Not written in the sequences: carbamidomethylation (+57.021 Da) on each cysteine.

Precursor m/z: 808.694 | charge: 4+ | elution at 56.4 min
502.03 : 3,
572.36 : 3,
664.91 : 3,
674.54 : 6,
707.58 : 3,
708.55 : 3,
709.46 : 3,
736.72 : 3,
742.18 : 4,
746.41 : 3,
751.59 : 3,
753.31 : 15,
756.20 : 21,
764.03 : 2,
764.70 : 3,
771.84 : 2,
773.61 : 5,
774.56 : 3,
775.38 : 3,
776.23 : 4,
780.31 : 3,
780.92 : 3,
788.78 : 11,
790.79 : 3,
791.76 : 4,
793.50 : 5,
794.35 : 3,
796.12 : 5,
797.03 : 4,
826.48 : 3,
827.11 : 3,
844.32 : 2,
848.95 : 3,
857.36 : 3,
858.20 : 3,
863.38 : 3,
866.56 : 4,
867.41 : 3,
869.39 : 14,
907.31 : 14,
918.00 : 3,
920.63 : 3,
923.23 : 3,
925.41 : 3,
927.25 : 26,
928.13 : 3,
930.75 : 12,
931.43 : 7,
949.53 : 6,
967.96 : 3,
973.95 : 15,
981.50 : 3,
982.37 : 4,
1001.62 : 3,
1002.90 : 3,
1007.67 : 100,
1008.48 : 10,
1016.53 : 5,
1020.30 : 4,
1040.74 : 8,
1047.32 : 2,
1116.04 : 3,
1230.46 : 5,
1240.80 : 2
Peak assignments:
- y6, 674.54
- y7, 773.61
- y13(2+), 753.31
- y21(3+), 788.78
- y24(3+), 907.31
- y25(3+), 930.75
- y26(3+), 973.95
- y27(3+), 1007.67
- b12, 1240.80
- b8 or y23(3+), 869.39
- y7 13C, 774.56
Putative peptide: IVTEAIELGAKDFIVKPFEETKVLEAVSR
Chance of being right: 99%
Next best: none in contention
PTMs: none; Matched intensity: 46%; Bond coverage: 9 of 28; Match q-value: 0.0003; Taxon: Bacillus subtilis; Precursor neutral mass: 3230.747 Da; Residues the ladder does not order: I1-V2, I6-L8, G9-D12, F13-K16, P17-K22, L24-R29

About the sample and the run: Taxonomy: Bacillus subtilis subsp. subtilis str. 168. Sample conditions: strain: 168 trp+; material: cells (intracellular proteins); extract: Arg-C digest; method: LTQ Orbitrap Elite, CID. Fragmentation type: CID. Low-resolution MS/MS; allow 0.5 m/z on fragment masses.